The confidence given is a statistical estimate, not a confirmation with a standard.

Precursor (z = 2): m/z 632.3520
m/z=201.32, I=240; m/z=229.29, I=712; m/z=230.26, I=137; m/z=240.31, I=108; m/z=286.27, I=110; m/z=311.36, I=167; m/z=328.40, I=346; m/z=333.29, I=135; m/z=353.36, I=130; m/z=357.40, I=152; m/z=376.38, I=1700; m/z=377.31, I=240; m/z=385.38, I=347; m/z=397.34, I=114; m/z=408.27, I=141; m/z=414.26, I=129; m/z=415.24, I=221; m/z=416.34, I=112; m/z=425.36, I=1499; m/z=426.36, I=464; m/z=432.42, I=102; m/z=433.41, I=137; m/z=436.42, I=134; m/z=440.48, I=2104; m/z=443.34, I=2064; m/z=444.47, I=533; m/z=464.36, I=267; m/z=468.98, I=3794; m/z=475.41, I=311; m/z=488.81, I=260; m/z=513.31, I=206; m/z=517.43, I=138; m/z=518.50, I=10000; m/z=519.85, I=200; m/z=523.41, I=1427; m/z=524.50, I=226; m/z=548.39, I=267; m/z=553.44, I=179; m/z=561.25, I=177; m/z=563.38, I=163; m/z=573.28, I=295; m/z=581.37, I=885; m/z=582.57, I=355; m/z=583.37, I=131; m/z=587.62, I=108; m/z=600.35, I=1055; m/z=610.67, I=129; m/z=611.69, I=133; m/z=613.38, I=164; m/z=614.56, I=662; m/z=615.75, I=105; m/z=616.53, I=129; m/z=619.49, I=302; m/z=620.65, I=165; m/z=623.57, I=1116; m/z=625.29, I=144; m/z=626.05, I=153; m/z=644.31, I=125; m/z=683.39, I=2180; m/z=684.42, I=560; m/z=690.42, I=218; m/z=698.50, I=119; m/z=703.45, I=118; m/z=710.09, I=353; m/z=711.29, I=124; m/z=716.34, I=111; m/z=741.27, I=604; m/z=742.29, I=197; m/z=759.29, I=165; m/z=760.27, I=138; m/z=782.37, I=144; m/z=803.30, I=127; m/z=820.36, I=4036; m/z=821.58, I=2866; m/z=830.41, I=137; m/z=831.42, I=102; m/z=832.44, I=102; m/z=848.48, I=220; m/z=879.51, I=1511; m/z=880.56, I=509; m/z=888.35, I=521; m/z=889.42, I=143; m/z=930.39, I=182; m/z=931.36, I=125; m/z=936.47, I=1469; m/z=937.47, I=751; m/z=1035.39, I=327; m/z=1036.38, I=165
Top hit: VEVGPVC(+57.02)FK(+229.16) [confident]
Modified residues: carbamidomethylation on C7 and a TMT 6/10/11-plex tag on K9; Chemical formula: C55[13C]4H95N12[15N]O15S; Monoisotopic mass: 1262.6896 Da; Error: -0.1 ppm; Share of listed intensity explained: 59%; Bonds covered: 6 of 8; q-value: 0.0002; Residues the ladder does not order: V1-E2, P5-V6
Peaks accounted for: 376.38 = y1, 523.41 = y2, 683.39 = y3, 879.51 = y5, 440.48 = y5(2+), 936.47 = y6, 468.98 = y6(2+), 518.50 = y7(2+), 229.29 = b2, 328.40 = b3, 385.38 = b4, 581.37 = b6, 741.27 = b7, 888.35 = b8, 464.36 = b5-H2O, 201.32 = a2, 623.57 = precursor-H2O(2+), 377.31 = y1 M+1, 524.50 = y2 M+1, 684.42 = y3 M+1, 742.29 = b7 M+1, 880.56 = y5 M+1, 889.42 = b8 M+1, 937.47 = y6 M+1

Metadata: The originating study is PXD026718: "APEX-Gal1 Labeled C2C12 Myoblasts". The sample is from Mus musculus. Sample details: strain: C2C12; material: myoblast cells; treatment: APEX-galectin-1 proximity labeling; extract: streptavidin enrichment of biotinylated proteins. The proteins underwent trypsin digestion. Instrument used: Orbitrap Fusion. Fragmentation used: CID. Fragment tolerance: 0.5 m/z.